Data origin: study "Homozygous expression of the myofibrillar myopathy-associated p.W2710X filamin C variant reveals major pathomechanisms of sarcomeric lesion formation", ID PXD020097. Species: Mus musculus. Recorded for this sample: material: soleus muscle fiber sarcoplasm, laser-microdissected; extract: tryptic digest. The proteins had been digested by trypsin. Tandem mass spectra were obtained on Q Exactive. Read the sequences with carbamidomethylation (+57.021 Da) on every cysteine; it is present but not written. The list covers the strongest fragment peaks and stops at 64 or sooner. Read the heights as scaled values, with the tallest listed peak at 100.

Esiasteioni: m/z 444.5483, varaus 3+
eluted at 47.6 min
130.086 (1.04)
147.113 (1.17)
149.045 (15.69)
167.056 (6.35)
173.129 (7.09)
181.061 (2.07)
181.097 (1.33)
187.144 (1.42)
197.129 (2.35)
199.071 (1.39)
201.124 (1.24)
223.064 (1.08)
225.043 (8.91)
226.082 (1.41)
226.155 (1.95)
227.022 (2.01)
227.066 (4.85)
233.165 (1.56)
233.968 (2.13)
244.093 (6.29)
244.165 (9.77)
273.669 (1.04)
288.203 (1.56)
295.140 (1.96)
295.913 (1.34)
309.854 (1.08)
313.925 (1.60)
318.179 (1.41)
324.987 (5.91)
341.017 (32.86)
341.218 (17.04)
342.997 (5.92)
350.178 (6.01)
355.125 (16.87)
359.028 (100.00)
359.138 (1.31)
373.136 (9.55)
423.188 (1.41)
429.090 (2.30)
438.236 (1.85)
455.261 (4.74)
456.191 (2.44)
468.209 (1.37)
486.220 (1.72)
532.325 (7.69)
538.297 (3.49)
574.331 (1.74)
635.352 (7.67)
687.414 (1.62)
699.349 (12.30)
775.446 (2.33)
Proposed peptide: EDQIFPM[+15.9949]NPPK (0.99)
Calculated mass: 1330.6227 Da
Precursor mass error: +0.2 ppm
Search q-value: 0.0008
From protein: Myosin-2 (Myh2, G3UW82)
Taxon: Mus musculus
Order not fixed by the main ion series: E1-Q3, P6-M7
Fragment matches:
130.086  y1-17
147.113  y1
226.155  y2-18
227.066  b2-18
244.165  y2
318.179  y6-64^2
341.218  y3
350.178  y6^2
355.125  b3-18
359.138  PM[+15.9949]N internal
373.136  b3
438.236  y4-17
455.261  y4
456.191  PM[+15.9949]NP internal
468.209  b4-18
486.220  b4
538.297  y5-64
635.352  y6-64
699.349  y6